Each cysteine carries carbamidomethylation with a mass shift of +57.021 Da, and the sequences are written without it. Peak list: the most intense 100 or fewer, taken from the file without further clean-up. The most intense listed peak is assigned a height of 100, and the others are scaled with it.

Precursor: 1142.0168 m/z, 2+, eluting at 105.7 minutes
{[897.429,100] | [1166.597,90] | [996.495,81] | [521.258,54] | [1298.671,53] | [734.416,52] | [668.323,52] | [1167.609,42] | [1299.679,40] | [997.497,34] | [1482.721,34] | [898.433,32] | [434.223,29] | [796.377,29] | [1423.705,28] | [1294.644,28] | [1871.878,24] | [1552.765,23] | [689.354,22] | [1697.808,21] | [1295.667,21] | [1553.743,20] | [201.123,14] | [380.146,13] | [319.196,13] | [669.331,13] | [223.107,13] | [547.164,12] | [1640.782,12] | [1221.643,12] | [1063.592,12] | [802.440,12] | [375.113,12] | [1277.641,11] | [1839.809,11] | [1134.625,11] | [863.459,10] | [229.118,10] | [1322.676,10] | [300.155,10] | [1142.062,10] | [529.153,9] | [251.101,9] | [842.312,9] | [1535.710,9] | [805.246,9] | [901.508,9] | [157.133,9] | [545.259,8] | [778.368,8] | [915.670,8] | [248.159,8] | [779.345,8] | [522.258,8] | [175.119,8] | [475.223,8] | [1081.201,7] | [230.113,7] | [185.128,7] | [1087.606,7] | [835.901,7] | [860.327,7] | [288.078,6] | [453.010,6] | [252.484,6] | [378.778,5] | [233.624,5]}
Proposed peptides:
  ALSGDDGDEEQGIVTQFSDATK | 0.99
Calculated monoisotopic mass: 2282.0186 Da
Precursor error: +0.2 ppm
Backbone bonds with an ion: 14 of 21
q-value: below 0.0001
Protein match: Vesicle transport protein (MEDL_54399, A0A8S3UIA5)
Neutral mass: 2282.019 Da
Order taken from the database: A1-L2, S3-D5, D6-D8, G12-I13, T21-K22
Fragment assignments: 897.43 y8 | 1166.60 y11 | 996.50 y9 | 521.26 y5 | 668.32 y6 | 1167.61 y11 13C | 997.50 y9 13C | 898.43 y8 13C | 434.22 y4 | 796.38 y7 | 1423.71 y13 | 1294.64 y12 | 1552.77 y14 | 201.12 internal-LS | 319.20 y3 | 669.33 y6 13C | 375.11 internal-SGDD | 1277.64 y12-NH3 | 1839.81 y17 | 842.31 b9-H2O | 1535.71 y14-NH3 | 157.13 a2 | 778.37 y7-H2O | 248.16 y2 | 779.35 y7-NH3 | 522.26 y5 13C | 230.11 internal-TQ | 185.13 b2 | 860.33 b9

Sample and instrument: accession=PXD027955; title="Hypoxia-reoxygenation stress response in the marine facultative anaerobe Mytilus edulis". The sample was taken from Mytilus edulis. Recorded for this sample: material: digestive gland mitochondria; extract: phosphoprotein enrichment; treatment: normoxic control. Enzyme: trypsin. MS/MS acquired on Q Exactive.